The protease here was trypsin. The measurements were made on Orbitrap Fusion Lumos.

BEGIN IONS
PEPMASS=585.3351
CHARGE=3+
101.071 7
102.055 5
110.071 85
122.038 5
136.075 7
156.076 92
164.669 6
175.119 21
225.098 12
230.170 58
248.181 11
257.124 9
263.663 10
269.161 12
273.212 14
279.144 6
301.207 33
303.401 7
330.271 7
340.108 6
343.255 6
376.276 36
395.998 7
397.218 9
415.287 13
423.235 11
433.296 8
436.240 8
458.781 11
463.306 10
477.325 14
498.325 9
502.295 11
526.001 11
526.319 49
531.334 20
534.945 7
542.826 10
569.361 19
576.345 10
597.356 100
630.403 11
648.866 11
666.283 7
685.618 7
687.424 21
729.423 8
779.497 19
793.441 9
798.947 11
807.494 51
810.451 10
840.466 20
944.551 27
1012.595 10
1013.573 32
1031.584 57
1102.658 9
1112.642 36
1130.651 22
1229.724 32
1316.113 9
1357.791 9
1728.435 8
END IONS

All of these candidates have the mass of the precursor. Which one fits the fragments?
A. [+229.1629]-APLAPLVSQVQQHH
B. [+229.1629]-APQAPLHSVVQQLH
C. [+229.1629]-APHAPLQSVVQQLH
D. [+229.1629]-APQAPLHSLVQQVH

[+229.1629]-APQAPLHSVVQQLH, labeled B. b and y ions matched: 2 for A, 13 for B, 10 for C and 8 for D.

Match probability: 99%
Explained peaks: 101.071 [Q immonium] | 110.071 [H immonium] | 156.076 [y1] | 225.098 [internal HS] | 230.170 [tag ion] | 257.124 [internal QQ] | 269.161 [y2] | 273.212 [a1] | 301.207 [b1] | 397.218 [y3] | 423.235 [internal HSVV] | 498.325 [a3] | 526.319 [b3] | 569.361 [a4] | 597.356 [b4] | 779.497 [a6] | 807.494 [b6] | 810.451 [y7] | 944.551 [b7] | 1013.573 [b8-H2O] | 1031.584 [b8] | 1102.658 [a9] | 1112.642 [b9-H2O] | 1130.651 [b9] | 1229.724 [b10] | 1357.791 [b11]